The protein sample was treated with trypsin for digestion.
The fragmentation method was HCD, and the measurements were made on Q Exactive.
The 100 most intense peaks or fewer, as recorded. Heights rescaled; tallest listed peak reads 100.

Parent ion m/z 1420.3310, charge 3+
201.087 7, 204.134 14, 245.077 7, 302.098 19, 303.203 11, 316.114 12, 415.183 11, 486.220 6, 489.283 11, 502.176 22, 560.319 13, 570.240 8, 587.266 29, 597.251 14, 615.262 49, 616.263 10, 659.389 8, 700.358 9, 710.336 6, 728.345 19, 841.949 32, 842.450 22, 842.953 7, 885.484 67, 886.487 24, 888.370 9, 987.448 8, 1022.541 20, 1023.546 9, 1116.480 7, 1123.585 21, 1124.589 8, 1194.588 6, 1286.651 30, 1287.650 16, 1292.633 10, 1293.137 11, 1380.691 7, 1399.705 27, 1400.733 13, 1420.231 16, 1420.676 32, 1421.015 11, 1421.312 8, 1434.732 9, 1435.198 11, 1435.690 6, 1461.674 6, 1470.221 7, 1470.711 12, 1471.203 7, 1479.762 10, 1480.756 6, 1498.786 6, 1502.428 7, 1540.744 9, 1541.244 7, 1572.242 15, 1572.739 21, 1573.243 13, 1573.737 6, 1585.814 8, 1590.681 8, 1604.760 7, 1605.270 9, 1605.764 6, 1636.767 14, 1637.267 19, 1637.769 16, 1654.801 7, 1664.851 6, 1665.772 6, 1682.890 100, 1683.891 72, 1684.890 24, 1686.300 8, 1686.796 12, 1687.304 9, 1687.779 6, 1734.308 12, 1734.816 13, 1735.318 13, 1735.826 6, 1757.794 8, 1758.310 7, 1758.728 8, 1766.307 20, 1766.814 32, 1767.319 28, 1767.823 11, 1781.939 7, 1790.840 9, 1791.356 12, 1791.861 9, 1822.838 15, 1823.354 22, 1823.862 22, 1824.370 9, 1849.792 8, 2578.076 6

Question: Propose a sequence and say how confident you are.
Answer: AEDEGIIC(+57.02)VEGM(+15.99)AGGAVHIDYNC(+57.02)VPSVIYTHPEVAWVGK
Probability: 0.99

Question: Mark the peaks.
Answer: [(201.087, "b2"), (204.134, "y2"), (245.077, "int(ED)"), (302.098, "int(DEG)"), (303.203, "y3"), (316.114, "b3"), (415.183, "int(DEGI)"), (489.283, "y4"), (502.176, "b5"), (560.319, "y5"), (587.266, "a6"), (597.251, "b6-H2O"), (615.262, "b6"), (616.263, "b6+i"), (659.389, "y6"), (700.358, "y12^2"), (710.336, "b7-H2O"), (728.345, "b7"), (841.949, "y15^2"), (842.450, "y15^2+i"), (842.953, "y15^2+2i"), (885.484, "y8"), (886.487, "y8+i"), (888.370, "b8"), (987.448, "b9"), (1022.541, "y9"), (1023.546, "y9+i"), (1116.480, "b10"), (1123.585, "y10"), (1124.589, "y10+i"), (1286.651, "y11"), (1287.650, "y11+i"), (1292.633, "y22^2"), (1293.137, "y22^2+i"), (1434.732, "y26^2"), (1470.221, "y27^2"), (1470.711, "y27^2+i"), (1471.203, "y27^2+2i"), (1498.786, "y13"), (1572.242, "y29^2"), (1572.739, "y29^2+i"), (1573.243, "y29^2+2i"), (1573.737, "y29^2+3i"), (1585.814, "y14"), (1636.767, "y30^2"), (1637.267, "y30^2+i"), (1637.769, "y30^2+2i"), (1664.851, "y15-H2O"), (1682.890, "y15"), (1683.891, "y15+i"), (1684.890, "y15+2i"), (1686.300, "y31^2"), (1686.796, "y31^2+i"), (1687.304, "y31^2+2i"), (1687.779, "b31^2"), (1757.794, "y32-NH3^2"), (1758.310, "y32-NH3^2+i"), (1766.307, "y32^2"), (1766.814, "y32^2+i"), (1767.319, "y32^2+2i"), (1767.823, "y32^2+3i"), (1781.939, "y16"), (1822.838, "y33^2"), (1823.354, "y33^2+i"), (1823.862, "y33^2+2i"), (1824.370, "y33^2+3i")]

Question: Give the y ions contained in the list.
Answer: y2, y3, y4, y5, y6, y8, y9, y10, y11, y12, y13, y14, y15, y16, y22, y26, y27, y29, y30, y31, y32 and y33.

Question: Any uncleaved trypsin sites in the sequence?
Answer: None were missed.

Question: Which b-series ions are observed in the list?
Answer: b2, b3, b5, b6, b7, b8, b9, b10 and b31.

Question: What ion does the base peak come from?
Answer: The peak at m/z 1682.890 is assigned to y15, which represents the last 15 residues (PSVIYTHPEVAWVGK), charge 1+.